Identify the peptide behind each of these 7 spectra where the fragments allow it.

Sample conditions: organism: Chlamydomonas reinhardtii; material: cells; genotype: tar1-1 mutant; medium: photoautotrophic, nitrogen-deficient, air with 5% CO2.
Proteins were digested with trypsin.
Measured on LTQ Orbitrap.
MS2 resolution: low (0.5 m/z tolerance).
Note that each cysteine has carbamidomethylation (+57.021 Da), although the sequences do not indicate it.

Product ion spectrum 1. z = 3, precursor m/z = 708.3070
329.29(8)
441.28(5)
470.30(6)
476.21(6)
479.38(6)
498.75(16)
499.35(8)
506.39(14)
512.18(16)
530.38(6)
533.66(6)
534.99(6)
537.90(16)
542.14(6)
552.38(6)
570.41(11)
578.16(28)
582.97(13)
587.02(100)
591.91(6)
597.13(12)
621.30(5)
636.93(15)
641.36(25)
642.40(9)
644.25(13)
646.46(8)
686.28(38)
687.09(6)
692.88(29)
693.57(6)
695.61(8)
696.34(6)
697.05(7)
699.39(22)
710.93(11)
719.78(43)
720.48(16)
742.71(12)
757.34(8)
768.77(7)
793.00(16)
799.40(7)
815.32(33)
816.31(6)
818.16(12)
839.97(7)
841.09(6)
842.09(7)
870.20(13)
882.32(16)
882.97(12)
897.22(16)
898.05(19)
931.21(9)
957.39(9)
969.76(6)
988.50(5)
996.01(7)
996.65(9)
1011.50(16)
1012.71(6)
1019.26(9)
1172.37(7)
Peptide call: [+42.0106]-S[+79.9663]EAEAETQSGPVEVPDIDK 95%
Cleavages seen: 10 of 18
Peaks accounted for:
329.29(8) [unknown]
441.28(5) [b4-98]
470.30(6) [unknown]
476.21(6) [unknown]
479.38(6) [b9-98^2+]
498.75(16) [unknown]
499.35(8) [unknown]
506.39(14) [y9^2+]
512.18(16) [b5-98]
530.38(6) [unknown]
533.66(6) [unknown]
534.99(6) [y10^2+]
537.90(16) [unknown]
542.14(6) [unknown]
552.38(6) [unknown]
570.41(11) [unknown]
578.16(28) [y11^2+]
582.97(13) [unknown]
587.02(100) [y5]
591.91(6) [unknown]
597.13(12) [unknown]
621.30(5) [unknown]
636.93(15) [unknown]
641.36(25) [unknown]
642.40(9) [unknown]
644.25(13) [unknown]
646.46(8) [unknown]
686.28(38) [y6]
687.09(6) [y6 isotope]
692.88(29) [y13^2+]
693.57(6) [unknown]
695.61(8) [unknown]
696.34(6) [unknown]
697.05(7) [unknown]
699.39(22) [unknown]
710.93(11) [unknown]
719.78(43) [unknown]
720.48(16) [unknown]
742.71(12) [unknown]
757.34(8) [y14^2+]
768.77(7) [unknown]
793.00(16) [y15^2+]
799.40(7) [unknown]
815.32(33) [y7]
816.31(6) [y7 isotope]
818.16(12) [unknown]
839.97(7) [unknown]
841.09(6) [unknown]
842.09(7) [unknown]
870.20(13) [b8-98]
882.32(16) [b17-98^2+]
882.97(12) [unknown]
897.22(16) [unknown]
898.05(19) [unknown]
931.21(9) [b17^2+]
957.39(9) [y18^2+ or b9-98]
969.76(6) [unknown]
988.50(5) [unknown]
996.01(7) [unknown]
996.65(9) [unknown]
1011.50(16) [y9]
1012.71(6) [unknown]
1019.26(9) [unknown]
1172.37(7) [unknown]

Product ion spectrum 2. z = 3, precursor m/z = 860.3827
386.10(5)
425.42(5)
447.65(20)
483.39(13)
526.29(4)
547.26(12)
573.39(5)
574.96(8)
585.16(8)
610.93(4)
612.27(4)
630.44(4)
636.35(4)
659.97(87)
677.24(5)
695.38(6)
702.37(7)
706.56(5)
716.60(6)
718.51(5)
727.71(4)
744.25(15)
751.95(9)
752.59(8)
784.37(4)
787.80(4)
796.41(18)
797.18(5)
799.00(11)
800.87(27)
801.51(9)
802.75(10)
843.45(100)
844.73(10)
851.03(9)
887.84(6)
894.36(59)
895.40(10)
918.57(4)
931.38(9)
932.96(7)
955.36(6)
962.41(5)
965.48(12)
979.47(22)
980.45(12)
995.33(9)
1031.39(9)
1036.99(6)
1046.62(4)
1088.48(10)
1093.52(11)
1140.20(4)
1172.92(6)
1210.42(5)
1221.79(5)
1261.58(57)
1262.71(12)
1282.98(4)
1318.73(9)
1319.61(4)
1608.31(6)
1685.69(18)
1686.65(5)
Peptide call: LYQGGAGAGGM[+15.9949]PGGAPGAGAAPS[+79.9663]GGSGAGPK 55%; alternatively LYQGGAGAGGM[+15.9949]PGGAPGAGAAPSGGS[+79.9663]GAGPK 35%
Peaks accounted for (top candidate):
386.10(5) [unknown]
425.42(5) [unknown]
447.65(20) [y10^2+]
483.39(13) [y11^2+]
526.29(4) [unknown]
547.26(12) [y13^2+]
573.39(5) [y7]
574.96(8) [unknown]
585.16(8) [unknown]
610.93(4) [y16-98^2+]
612.27(4) [y8-18]
630.44(4) [y8]
636.35(4) [unknown]
659.97(87) [y16^2+]
677.24(5) [unknown]
695.38(6) [y17^2+]
702.37(7) [unknown]
706.56(5) [unknown]
716.60(6) [unknown]
718.51(5) [b8]
727.71(4) [unknown]
744.25(15) [unknown]
751.95(9) [y20-98^2+]
752.59(8) [unknown]
784.37(4) [unknown]
787.80(4) [unknown]
796.41(18) [y10-98]
797.18(5) [unknown]
799.00(11) [b20-18^2+]
800.87(27) [y20^2+]
801.51(9) [unknown]
802.75(10) [unknown]
843.45(100) [b21^2+]
844.73(10) [unknown]
851.03(9) [unknown]
887.84(6) [unknown]
894.36(59) [y10]
895.40(10) [y10 isotope]
918.57(4) [unknown]
931.38(9) [y23^2+]
932.96(7) [unknown]
955.36(6) [unknown]
962.41(5) [b11-17]
965.48(12) [y11]
979.47(22) [b11]
980.45(12) [b11 isotope]
995.33(9) [unknown]
1031.39(9) [y26^2+]
1036.99(6) [unknown]
1046.62(4) [unknown]
1088.48(10) [unknown]
1093.52(11) [y13]
1140.20(4) [b28^2+]
1172.92(6) [unknown]
1210.42(5) [unknown]
1221.79(5) [unknown]
1261.58(57) [b15]
1262.71(12) [b15 isotope]
1282.98(4) [unknown]
1318.73(9) [y16]
1319.61(4) [y16 isotope]
1608.31(6) [unknown]
1685.69(18) [b21]
1686.65(5) [b21 isotope]

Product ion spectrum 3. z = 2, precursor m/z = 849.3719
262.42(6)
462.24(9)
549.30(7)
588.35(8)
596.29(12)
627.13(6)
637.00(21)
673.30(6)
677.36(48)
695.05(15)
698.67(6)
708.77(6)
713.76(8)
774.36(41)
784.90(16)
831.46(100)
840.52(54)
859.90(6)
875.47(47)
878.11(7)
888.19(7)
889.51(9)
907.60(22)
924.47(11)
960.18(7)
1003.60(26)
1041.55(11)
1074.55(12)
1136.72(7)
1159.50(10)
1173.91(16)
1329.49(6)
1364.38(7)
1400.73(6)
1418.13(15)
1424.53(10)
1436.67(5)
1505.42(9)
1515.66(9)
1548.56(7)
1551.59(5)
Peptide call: [+42.0106]-SDT[+79.9663]PTAQTPQSSISR 80%; alternatively [+42.0106]-S[+79.9663]DTPTAQTPQSSISR 15%
Peaks accounted for (top candidate):
262.42(6) [unknown]
462.24(9) [y4]
549.30(7) [y5]
588.35(8) [y11^2+]
596.29(12) [a5]
627.13(6) [unknown]
637.00(21) [y12^2+]
673.30(6) [unknown]
677.36(48) [y6]
695.05(15) [b6]
698.67(6) [unknown]
708.77(6) [unknown]
713.76(8) [unknown]
774.36(41) [y7]
784.90(16) [y14^2+]
831.46(100) [unknown]
840.52(54) [precursor-18^2+]
859.90(6) [unknown]
875.47(47) [y8]
878.11(7) [unknown]
888.19(7) [unknown]
889.51(9) [unknown]
907.60(22) [unknown]
924.47(11) [b8]
960.18(7) [unknown]
1003.60(26) [y9]
1041.55(11) [unknown]
1074.55(12) [y10]
1136.72(7) [unknown]
1159.50(10) [unknown]
1173.91(16) [unknown]
1329.49(6) [unknown]
1364.38(7) [unknown]
1400.73(6) [unknown]
1418.13(15) [unknown]
1424.53(10) [unknown]
1436.67(5) [unknown]
1505.42(9) [unknown]
1515.66(9) [unknown]
1548.56(7) [unknown]
1551.59(5) [y14-17]

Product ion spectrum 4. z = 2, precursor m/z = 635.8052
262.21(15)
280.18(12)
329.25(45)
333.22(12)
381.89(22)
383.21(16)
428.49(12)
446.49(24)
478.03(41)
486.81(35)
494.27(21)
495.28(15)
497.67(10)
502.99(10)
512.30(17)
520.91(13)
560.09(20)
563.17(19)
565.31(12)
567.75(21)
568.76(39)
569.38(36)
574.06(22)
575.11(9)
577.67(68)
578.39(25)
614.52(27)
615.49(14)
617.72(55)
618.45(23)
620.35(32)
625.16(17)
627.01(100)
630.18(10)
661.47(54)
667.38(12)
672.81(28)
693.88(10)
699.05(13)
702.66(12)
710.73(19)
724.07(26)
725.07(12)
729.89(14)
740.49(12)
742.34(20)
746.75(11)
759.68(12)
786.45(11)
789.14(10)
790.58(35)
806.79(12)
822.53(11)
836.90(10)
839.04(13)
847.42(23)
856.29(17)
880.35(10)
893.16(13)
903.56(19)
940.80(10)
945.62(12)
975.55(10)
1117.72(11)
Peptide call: ISS[+79.9663]LESQLASR 65%; alternatively IS[+79.9663]SLESQLASR 35%
Peaks accounted for (top candidate):
262.21(15) [y2]
280.18(12) [unknown]
329.25(45) [unknown]
333.22(12) [y3]
381.89(22) [unknown]
383.21(16) [b4-98]
428.49(12) [unknown]
446.49(24) [y4]
478.03(41) [unknown]
486.81(35) [y9-98^2+]
494.27(21) [unknown]
495.28(15) [unknown]
497.67(10) [unknown]
502.99(10) [unknown]
512.30(17) [b5-98]
520.91(13) [unknown]
560.09(20) [unknown]
563.17(19) [unknown]
565.31(12) [unknown]
567.75(21) [unknown]
568.76(39) [unknown]
569.38(36) [unknown]
574.06(22) [unknown]
575.11(9) [unknown]
577.67(68) [unknown]
578.39(25) [unknown]
614.52(27) [unknown]
615.49(14) [unknown]
617.72(55) [unknown]
618.45(23) [unknown]
620.35(32) [unknown]
625.16(17) [unknown]
627.01(100) [precursor-18^2+]
630.18(10) [unknown]
661.47(54) [y6]
667.38(12) [unknown]
672.81(28) [unknown]
693.88(10) [unknown]
699.05(13) [unknown]
702.66(12) [unknown]
710.73(19) [unknown]
724.07(26) [unknown]
725.07(12) [unknown]
729.89(14) [unknown]
740.49(12) [unknown]
742.34(20) [unknown]
746.75(11) [unknown]
759.68(12) [unknown]
786.45(11) [unknown]
789.14(10) [unknown]
790.58(35) [y7]
806.79(12) [unknown]
822.53(11) [unknown]
836.90(10) [unknown]
839.04(13) [unknown]
847.42(23) [unknown]
856.29(17) [unknown]
880.35(10) [unknown]
893.16(13) [unknown]
903.56(19) [y8]
940.80(10) [unknown]
945.62(12) [unknown]
975.55(10) [unknown]
1117.72(11) [unknown]

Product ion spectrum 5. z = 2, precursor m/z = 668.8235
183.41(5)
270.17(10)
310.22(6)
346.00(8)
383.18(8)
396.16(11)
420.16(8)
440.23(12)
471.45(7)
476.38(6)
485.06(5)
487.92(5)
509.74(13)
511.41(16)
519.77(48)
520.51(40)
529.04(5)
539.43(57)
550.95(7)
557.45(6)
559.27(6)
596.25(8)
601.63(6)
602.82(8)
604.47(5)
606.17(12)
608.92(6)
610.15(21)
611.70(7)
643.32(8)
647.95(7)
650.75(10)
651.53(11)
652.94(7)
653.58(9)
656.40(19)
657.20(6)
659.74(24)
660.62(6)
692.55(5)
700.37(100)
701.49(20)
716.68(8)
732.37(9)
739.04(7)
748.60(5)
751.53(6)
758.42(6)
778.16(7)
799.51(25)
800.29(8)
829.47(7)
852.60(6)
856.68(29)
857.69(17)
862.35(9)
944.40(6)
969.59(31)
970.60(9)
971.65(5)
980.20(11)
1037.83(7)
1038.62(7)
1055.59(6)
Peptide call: SLS[+79.9663]LGVGGPWQR 70%; alternatively S[+79.9663]LSLGVGGPWQR 30%
Peaks accounted for (top candidate):
183.41(5) [unknown]
270.17(10) [b3-98]
310.22(6) [unknown]
346.00(8) [unknown]
383.18(8) [b4-98]
396.16(11) [unknown]
420.16(8) [unknown]
440.23(12) [b5-98]
471.45(7) [y3-18]
476.38(6) [unknown]
485.06(5) [unknown]
487.92(5) [unknown]
509.74(13) [unknown]
511.41(16) [unknown]
519.77(48) [y10-98^2+]
520.51(40) [unknown]
529.04(5) [unknown]
539.43(57) [b6-98]
550.95(7) [unknown]
557.45(6) [unknown]
559.27(6) [unknown]
596.25(8) [b7-98]
601.63(6) [unknown]
602.82(8) [unknown]
604.47(5) [unknown]
606.17(12) [unknown]
608.92(6) [unknown]
610.15(21) [unknown]
611.70(7) [unknown]
643.32(8) [y5]
647.95(7) [unknown]
650.75(10) [unknown]
651.53(11) [unknown]
652.94(7) [unknown]
653.58(9) [b8-98]
656.40(19) [unknown]
657.20(6) [unknown]
659.74(24) [precursor-18^2+]
660.62(6) [unknown]
692.55(5) [unknown]
700.37(100) [y6]
701.49(20) [y6 isotope]
716.68(8) [unknown]
732.37(9) [unknown]
739.04(7) [unknown]
748.60(5) [unknown]
751.53(6) [b8]
758.42(6) [unknown]
778.16(7) [unknown]
799.51(25) [y7]
800.29(8) [unknown]
829.47(7) [unknown]
852.60(6) [unknown]
856.68(29) [y8]
857.69(17) [y8 isotope]
862.35(9) [unknown]
944.40(6) [unknown]
969.59(31) [y9]
970.60(9) [y9 isotope]
971.65(5) [unknown]
980.20(11) [unknown]
1037.83(7) [unknown]
1038.62(7) [unknown]
1055.59(6) [unknown]

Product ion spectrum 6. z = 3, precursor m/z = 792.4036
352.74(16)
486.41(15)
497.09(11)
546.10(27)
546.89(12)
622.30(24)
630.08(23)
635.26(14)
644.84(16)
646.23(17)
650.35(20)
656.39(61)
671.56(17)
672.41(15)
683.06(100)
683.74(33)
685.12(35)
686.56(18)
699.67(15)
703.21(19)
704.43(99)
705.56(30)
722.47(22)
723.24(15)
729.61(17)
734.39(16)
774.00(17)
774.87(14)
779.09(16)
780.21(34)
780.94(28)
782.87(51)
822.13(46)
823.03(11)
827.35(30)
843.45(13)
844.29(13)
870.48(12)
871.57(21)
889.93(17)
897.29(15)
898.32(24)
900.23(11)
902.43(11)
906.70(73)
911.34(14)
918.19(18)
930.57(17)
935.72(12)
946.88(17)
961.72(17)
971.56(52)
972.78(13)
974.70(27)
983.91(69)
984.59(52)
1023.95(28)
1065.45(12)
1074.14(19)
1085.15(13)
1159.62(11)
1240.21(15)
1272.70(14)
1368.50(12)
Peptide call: EVTPGPAASGVQET[+79.9663]PAVPPHLLK 45%; alternatively EVT[+79.9663]PGPAASGVQETPAVPPHLLK 40%; alternatively EVTPGPAAS[+79.9663]GVQETPAVPPHLLK 5%
Peaks accounted for (top candidate):
352.74(16) [y6^2+]
486.41(15) [y9^2+]
497.09(11) [unknown]
546.10(27) [unknown]
546.89(12) [unknown]
622.30(24) [unknown]
630.08(23) [unknown]
635.26(14) [unknown]
644.84(16) [unknown]
646.23(17) [unknown]
650.35(20) [unknown]
656.39(61) [y12-98^2+]
671.56(17) [unknown]
672.41(15) [unknown]
683.06(100) [y20^3+]
683.74(33) [unknown]
685.12(35) [unknown]
686.56(18) [unknown]
699.67(15) [unknown]
703.21(19) [b14^2+]
704.43(99) [y6]
705.56(30) [unknown]
722.47(22) [unknown]
723.24(15) [unknown]
729.61(17) [unknown]
734.39(16) [y14-98^2+]
774.00(17) [unknown]
774.87(14) [unknown]
779.09(16) [unknown]
780.21(34) [unknown]
780.94(28) [unknown]
782.87(51) [unknown]
822.13(46) [unknown]
823.03(11) [unknown]
827.35(30) [y15^2+ or b17-18^2+]
843.45(13) [unknown]
844.29(13) [unknown]
870.48(12) [unknown]
871.57(21) [unknown]
889.93(17) [unknown]
897.29(15) [unknown]
898.32(24) [y17^2+]
900.23(11) [unknown]
902.43(11) [unknown]
906.70(73) [unknown]
911.34(14) [unknown]
918.19(18) [unknown]
930.57(17) [unknown]
935.72(12) [unknown]
946.88(17) [y18^2+]
961.72(17) [unknown]
971.56(52) [y9]
972.78(13) [unknown]
974.70(27) [y20-98^2+ or y19^2+]
983.91(69) [unknown]
984.59(52) [unknown]
1023.95(28) [y20^2+]
1065.45(12) [unknown]
1074.14(19) [y21^2+]
1085.15(13) [unknown]
1159.62(11) [unknown]
1240.21(15) [unknown]
1272.70(14) [unknown]
1368.50(12) [unknown]

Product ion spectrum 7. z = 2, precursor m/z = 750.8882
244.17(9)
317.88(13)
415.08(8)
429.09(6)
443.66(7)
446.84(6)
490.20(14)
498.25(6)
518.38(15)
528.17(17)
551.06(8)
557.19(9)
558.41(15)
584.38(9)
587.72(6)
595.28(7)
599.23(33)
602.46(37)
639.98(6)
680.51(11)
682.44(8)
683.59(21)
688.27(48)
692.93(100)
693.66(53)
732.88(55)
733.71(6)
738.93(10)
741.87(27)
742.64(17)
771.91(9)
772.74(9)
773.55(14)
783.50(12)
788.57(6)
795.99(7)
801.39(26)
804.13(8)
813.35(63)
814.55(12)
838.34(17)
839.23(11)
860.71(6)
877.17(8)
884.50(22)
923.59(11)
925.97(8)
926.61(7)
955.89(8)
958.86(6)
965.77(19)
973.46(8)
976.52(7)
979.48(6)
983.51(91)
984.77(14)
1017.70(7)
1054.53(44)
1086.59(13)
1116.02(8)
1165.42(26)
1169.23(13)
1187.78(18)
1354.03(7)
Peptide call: FGLEAGLLTALTS[+79.9663]K 90%; alternatively FGLEAGLLTALT[+79.9663]SK 5%
Cleavages seen: 8 of 13
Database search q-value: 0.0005
Peaks accounted for (top candidate):
244.17(9) [unknown]
317.88(13) [unknown]
415.08(8) [y3]
429.09(6) [b4-18]
443.66(7) [unknown]
446.84(6) [unknown]
490.20(14) [a5]
498.25(6) [unknown]
518.38(15) [unknown]
528.17(17) [y4]
551.06(8) [unknown]
557.19(9) [b6-18]
558.41(15) [unknown]
584.38(9) [unknown]
587.72(6) [unknown]
595.28(7) [unknown]
599.23(33) [y5]
602.46(37) [unknown]
639.98(6) [y12-18^2+]
680.51(11) [unknown]
682.44(8) [unknown]
683.59(21) [unknown]
688.27(48) [b7]
692.93(100) [unknown]
693.66(53) [unknown]
732.88(55) [unknown]
733.71(6) [unknown]
738.93(10) [unknown]
741.87(27) [precursor-18^2+]
742.64(17) [unknown]
771.91(9) [unknown]
772.74(9) [unknown]
773.55(14) [unknown]
783.50(12) [unknown]
788.57(6) [unknown]
795.99(7) [unknown]
801.39(26) [b8]
804.13(8) [unknown]
813.35(63) [y7]
814.55(12) [y7 isotope]
838.34(17) [unknown]
839.23(11) [unknown]
860.71(6) [unknown]
877.17(8) [unknown]
884.50(22) [b9-18]
923.59(11) [unknown]
925.97(8) [unknown]
926.61(7) [y8]
955.89(8) [unknown]
958.86(6) [unknown]
965.77(19) [unknown]
973.46(8) [b10]
976.52(7) [unknown]
979.48(6) [unknown]
983.51(91) [y9]
984.77(14) [unknown]
1017.70(7) [unknown]
1054.53(44) [y10]
1086.59(13) [b11]
1116.02(8) [unknown]
1165.42(26) [unknown]
1169.23(13) [unknown]
1187.78(18) [unknown]
1354.03(7) [unknown]